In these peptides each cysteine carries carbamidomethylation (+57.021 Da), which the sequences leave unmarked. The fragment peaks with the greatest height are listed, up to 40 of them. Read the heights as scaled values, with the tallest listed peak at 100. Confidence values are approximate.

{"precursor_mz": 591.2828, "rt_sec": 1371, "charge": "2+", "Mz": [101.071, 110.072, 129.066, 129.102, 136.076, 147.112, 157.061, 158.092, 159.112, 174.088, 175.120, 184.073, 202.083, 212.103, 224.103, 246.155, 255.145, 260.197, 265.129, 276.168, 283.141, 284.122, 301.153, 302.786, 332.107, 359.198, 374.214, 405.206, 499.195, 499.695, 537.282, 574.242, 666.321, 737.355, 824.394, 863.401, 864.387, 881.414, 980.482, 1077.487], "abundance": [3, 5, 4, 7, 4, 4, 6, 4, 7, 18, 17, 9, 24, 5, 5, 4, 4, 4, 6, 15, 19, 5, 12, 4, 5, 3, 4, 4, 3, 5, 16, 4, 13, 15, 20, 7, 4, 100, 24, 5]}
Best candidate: NSVGSAEYQAR
Estimated confidence: 99%
Modifications: none; Formula: C48H76N16O19; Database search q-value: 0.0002; Precursor neutral mass: 1180.551 Da; Stretches of unproven order: N1-S2
Labelled peaks: y1 (175.120), y2 (246.155), y3 (374.214), y4 (537.282), y5 (666.321), y6 (737.355), y7 (824.394), y8 (881.414), y9 (980.482), b2 (202.083), b3 (301.153), y1-NH3 (158.092), y8-H2O (863.401), y8-NH3 (864.387), b2-H2O (184.073), b3-H2O (283.141), b3-NH3 (284.122), a2 (174.088), immonium Q (101.071), immonium Y (136.076)

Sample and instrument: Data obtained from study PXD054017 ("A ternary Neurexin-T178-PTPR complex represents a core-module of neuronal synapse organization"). The study covers Mus musculus and Rattus norvegicus. The sample was digested using trypsin. MS2 fragmentation method: HCD.